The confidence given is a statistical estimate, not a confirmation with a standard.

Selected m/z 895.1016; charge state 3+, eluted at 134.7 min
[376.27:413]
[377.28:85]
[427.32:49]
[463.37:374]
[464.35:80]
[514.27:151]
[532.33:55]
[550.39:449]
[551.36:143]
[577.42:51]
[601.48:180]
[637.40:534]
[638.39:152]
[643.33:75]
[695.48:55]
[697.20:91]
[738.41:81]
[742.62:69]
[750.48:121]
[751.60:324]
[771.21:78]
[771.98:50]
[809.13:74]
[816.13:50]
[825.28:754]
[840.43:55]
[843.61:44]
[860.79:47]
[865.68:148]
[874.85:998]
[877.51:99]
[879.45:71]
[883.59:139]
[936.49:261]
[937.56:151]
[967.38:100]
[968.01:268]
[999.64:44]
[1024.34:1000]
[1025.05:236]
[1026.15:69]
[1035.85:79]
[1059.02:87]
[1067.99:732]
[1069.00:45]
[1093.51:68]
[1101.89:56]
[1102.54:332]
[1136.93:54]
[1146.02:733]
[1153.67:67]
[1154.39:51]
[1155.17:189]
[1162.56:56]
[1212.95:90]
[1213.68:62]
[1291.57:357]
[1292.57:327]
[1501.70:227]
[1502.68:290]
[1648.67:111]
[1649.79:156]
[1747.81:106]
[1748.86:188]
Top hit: [TMT6plex]-EVEDDDDDEPIFVGEISSSK[TMT6plex] (99%)
Modifications: a TMT 6/10/11-plex tag on the N-terminus and a TMT 6/10/11-plex tag on K20
Molecular formula: C109[13C]8H181N23[15N]2O46
Calculated monoisotopic mass: 2682.2802 Da
Precursor error: +1.0 ppm
Taxon: Homo sapiens
Neutral mass: 2682.283 Da
Residues the ladder does not order: E1-D8, P10-I11
Explained peaks:
[376.27:413] y1
[377.28:85] y1 iso1
[427.32:49] ?
[463.37:374] y2
[464.35:80] y2 iso1
[514.27:151] ?
[532.33:55] y3-H2O
[550.39:449] y3
[551.36:143] y3 iso1
[577.42:51] ?
[601.48:180] ?
[637.40:534] y4
[638.39:152] y4 iso1
[643.33:75] ?
[695.48:55] ?
[697.20:91] y11^2
[738.41:81] ?
[742.62:69] ?
[750.48:121] y5
[751.60:324] b11^2
[771.21:78] ?
[771.98:50] ?
[809.13:74] ?
[816.13:50] b12-H2O^2
[825.28:754] b12^2
[840.43:55] ?
[843.61:44] ?
[860.79:47] ?
[865.68:148] b13-H2O^2
[874.85:998] b13^2
[877.51:99] ?
[879.45:71] y6
[883.59:139] ?
[936.49:261] y7
[937.56:151] y7 iso1
[967.38:100] b15^2
[968.01:268] ?
[999.64:44] ?
[1024.34:1000] b16^2
[1025.05:236] ?
[1026.15:69] ?
[1035.85:79] ?
[1059.02:87] ?
[1067.99:732] ?
[1069.00:45] ?
[1093.51:68] ?
[1101.89:56] ?
[1102.54:332] ?
[1136.93:54] ?
[1146.02:733] ?
[1153.67:67] ?
[1154.39:51] ?
[1155.17:189] ?
[1162.56:56] b8
[1212.95:90] ?
[1213.68:62] ?
[1291.57:357] b9
[1292.57:327] b9 iso1
[1501.70:227] b11
[1502.68:290] ?
[1648.67:111] b12
[1649.79:156] ?
[1747.81:106] b13
[1748.86:188] ?

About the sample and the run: The analysed material came from Homo sapiens. Sample details: run type: fraction series; strain: Jurkat; material: cells; health: T-cell acute lymphoblastic leukemia cell line; time: 4 hours; tmt channels: vehicle (DMSO) x3, ALV1 1 µM, ALV2 1 µM; fraction: 23. The proteins were cleaved with trypsin. Peptides were fragmented with CID and the spectra were recorded on Orbitrap Fusion Lumos. Expect fragment mass errors of up to 0.5 m/z.